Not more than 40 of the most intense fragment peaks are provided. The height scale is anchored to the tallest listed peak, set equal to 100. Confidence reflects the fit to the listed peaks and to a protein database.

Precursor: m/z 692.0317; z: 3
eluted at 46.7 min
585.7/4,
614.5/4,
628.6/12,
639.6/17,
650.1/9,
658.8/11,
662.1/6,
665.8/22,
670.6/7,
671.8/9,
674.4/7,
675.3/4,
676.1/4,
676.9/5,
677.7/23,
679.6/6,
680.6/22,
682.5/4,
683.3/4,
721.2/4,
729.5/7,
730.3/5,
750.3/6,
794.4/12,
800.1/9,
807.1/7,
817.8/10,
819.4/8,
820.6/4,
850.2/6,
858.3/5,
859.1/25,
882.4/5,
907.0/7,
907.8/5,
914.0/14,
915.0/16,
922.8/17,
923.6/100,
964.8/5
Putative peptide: TKEEEQQRLINELSTQK
Match probability: 0.99
Elemental formula: C86H148N26O33
Share of listed intensity explained: 11%
Protein match: Myosin-4 (Myh4, Q5SX39)
Location: 1265-1281
Order taken from the database: T1-E5, Q7-I10, N11-K17
Interpreted peaks: 628.6 b10²⁺, 665.8 y11²⁺, 729.5 y12²⁺, 819.4 y7

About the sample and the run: The sample was prepared from Mus musculus. The protease here was trypsin. Precursors were fragmented using CID; instrument: LTQ Orbitrap Elite. Expect fragment mass errors of up to 0.5 m/z.